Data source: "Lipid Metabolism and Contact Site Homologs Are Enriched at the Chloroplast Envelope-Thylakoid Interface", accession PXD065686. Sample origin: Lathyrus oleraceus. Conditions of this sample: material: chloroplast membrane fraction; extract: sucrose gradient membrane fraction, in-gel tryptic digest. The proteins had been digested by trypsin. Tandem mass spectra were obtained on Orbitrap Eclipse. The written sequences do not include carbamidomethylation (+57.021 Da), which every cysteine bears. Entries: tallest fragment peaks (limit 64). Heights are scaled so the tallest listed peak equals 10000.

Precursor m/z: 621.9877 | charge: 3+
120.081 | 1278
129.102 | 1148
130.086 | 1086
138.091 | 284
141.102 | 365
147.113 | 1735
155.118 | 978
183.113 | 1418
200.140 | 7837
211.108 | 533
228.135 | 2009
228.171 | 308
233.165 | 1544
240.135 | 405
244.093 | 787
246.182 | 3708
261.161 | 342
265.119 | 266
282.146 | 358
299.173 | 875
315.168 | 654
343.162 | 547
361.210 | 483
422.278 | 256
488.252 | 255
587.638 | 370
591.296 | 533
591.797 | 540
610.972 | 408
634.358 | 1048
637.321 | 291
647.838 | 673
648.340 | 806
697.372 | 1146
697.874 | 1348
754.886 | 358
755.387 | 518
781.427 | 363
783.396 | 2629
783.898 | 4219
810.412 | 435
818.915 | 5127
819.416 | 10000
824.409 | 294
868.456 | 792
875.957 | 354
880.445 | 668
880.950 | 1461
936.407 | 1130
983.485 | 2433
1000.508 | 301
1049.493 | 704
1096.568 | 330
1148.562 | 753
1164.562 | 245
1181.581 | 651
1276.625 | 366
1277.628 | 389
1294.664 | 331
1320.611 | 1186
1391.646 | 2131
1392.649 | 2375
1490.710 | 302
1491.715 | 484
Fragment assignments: 819.416: y15++ isotope; 200.140: a2; 818.915: y15++; 783.898: y14++ isotope; 246.182: y2; 783.396: y14++; 228.135: b2; 147.113: y1; 697.874: y12++ isotope; 120.081: immonium F; 129.102: y1-H2O; 697.372: y12++; 130.086: y1-NH3; 299.173: b3; 648.340: y11++ isotope; 244.093: int. AGD; 647.838: y11++; 1181.581: y10; 343.162: int. AGDV; 591.797: y10++ isotope; 211.108: b2-NH3; 591.296: y10++; 755.387: y13++ isotope; 361.210: y3; 754.886: y13++; 282.146: b3-NH3; 1294.664: y11; 228.171: y2-H2O; 637.321: y5; 1164.562: y10-NH3
Putative peptide: NLAGDVIGTRTEFEDVK
Estimated confidence: 99%
PTMs: none
Formula: C80H130N22O29
Calculated mass: 1862.9374 Da
Share of listed intensity explained: 67%
Bond coverage: 10 of 16
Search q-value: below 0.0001
Stretches of unproven order: N1-L2, G8-E12, F13-E14
Likely co-fragmented peptide: FLDSFPDFKK, 2+, precursor 622.32. Ions: 261.161: b2; 422.278: y3; 634.358: y5; 781.427: y6; 868.456: y7; 983.485: y8; 1096.568: y9